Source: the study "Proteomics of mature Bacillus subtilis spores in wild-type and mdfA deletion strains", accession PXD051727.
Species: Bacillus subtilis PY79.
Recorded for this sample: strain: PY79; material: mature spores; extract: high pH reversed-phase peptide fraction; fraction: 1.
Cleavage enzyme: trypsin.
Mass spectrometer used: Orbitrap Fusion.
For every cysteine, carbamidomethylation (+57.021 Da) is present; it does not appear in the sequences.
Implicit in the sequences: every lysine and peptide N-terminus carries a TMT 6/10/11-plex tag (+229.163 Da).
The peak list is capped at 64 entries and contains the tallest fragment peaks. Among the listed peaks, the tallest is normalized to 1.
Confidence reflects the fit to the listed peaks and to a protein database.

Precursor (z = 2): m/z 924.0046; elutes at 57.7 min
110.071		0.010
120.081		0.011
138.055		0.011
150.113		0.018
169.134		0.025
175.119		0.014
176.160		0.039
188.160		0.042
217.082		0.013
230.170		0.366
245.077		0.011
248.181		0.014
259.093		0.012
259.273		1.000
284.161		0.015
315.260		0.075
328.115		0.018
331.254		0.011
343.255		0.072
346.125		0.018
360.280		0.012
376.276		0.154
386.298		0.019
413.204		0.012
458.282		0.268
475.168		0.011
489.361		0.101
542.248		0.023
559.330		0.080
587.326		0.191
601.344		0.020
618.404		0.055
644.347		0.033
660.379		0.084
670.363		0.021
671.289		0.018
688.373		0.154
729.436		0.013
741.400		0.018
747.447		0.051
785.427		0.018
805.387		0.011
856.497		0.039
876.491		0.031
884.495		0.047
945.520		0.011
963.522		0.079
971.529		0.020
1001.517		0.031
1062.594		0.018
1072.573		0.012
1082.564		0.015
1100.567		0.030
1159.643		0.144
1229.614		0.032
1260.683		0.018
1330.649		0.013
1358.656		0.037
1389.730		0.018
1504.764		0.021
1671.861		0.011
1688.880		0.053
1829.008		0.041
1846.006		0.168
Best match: LDETPVSEEELK, probability 99%
Formula: C75[13C]8H137N15[15N]2O29 | Monoisotopic mass: 1845.9977 Da | Mass error: -1.7 ppm | Intensity explained: 60% | Bond coverage: 11 of 11 | Protein: D-alanine aminotransferase (dat, O07597) | Residues: 219-230 | Protein's organism: Bacillus subtilis | Residues whose order the peaks leave open: none
Marked peaks:
230.170: cleaved tag
458.282: b2
587.326: b3
376.276: y1
688.373: b4
1159.643: y8
489.361: y2
660.379: a4
559.330: a3
963.522: y6
315.260: a1
343.255: b1
618.404: y3
747.447: y4
884.495: b6
856.497: a6
1358.656: b10
1229.614: b9
876.491: y5
1100.567: b8
542.248: internal PVSEE
670.363: b4-H2O
1504.764: y11
971.529: b7
328.115: internal DET-H2O
346.125: internal DET
1062.594: y7
671.289: internal PVSEEE
1389.730: y10
785.427: b5
1260.683: y9
1082.564: b8-H2O
284.161: internal PVS
217.082: internal SE
729.436: y4-H2O
413.204: internal PVSE
259.093: internal EE
1072.573: a8
475.168: internal SEEE
245.077: internal DE
945.520: y6-H2O